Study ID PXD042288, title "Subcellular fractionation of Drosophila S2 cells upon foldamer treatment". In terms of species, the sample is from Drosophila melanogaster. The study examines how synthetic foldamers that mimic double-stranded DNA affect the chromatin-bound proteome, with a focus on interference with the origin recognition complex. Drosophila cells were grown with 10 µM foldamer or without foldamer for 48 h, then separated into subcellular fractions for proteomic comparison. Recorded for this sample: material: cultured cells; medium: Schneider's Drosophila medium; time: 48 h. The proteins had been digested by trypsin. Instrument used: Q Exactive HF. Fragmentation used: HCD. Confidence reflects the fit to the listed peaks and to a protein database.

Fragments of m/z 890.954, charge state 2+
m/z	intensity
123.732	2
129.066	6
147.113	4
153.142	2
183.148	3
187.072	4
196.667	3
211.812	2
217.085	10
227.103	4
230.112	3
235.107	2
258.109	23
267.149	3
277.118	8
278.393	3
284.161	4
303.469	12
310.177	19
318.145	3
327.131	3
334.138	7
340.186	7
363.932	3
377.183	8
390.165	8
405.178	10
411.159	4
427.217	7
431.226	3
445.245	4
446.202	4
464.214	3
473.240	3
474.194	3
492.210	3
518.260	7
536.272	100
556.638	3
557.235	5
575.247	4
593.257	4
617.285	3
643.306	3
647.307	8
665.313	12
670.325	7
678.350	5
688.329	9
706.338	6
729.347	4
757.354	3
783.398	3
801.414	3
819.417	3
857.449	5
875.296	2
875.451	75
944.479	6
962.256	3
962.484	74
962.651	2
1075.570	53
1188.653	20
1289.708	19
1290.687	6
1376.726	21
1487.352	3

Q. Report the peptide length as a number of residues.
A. The peptide is 16 residues long.

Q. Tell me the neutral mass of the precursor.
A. 1779.893 Da, which is the difference m/z − 1.00728 multiplied by 2.

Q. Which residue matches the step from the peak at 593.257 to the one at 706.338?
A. The difference is 113.081, which corresponds to leucine or isoleucine (L/I), residue mass 113.084.

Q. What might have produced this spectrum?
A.
#1 AGEFSTLLSPLEPEYK (99%)

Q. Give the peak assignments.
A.
mz,ion
147.113,y1 +K
310.177,y2 +Y
536.272,y4 +PE
665.313,y5 +E
875.451,y7 +PL
962.484,y8 +S
1075.570,y9 +L
1188.653,y10 +L
1289.708,y11 +T
1376.726,y12 +S
129.066,b2 +AG
258.109,b3 +E
405.178,b4 +F
492.210,b5 +S
593.257,b6 +T
706.338,b7 +L
518.260,y4-H2O
647.307,y5-H2O
857.449,y7-H2O
944.479,y8-H2O
474.194,b5-H2O
575.247,b6-H2O
688.329,b7-H2O
801.414,b8-H2O
230.112,a3
377.183,a4
464.214,a5
678.350,a7
187.072,GE internal
227.103,EP internal
235.107,FS internal
277.118,EF internal
334.138,GEF internal
340.186,PLE internal
390.165,PEY internal
427.217,SPLE internal
729.347,PLEPEY internal

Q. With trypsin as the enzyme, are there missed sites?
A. None were missed.

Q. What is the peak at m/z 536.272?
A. Ion y4 is the peak at m/z 536.272: the last 4 residues (PEYK), charge 1+.

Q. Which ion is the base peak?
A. You are looking at y4 at m/z 536.272, which corresponds to the last 4 residues (PEYK), charge 1+.

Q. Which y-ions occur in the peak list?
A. y1, y2, y4, y5, y7, y8, y9, y10, y11 and y12.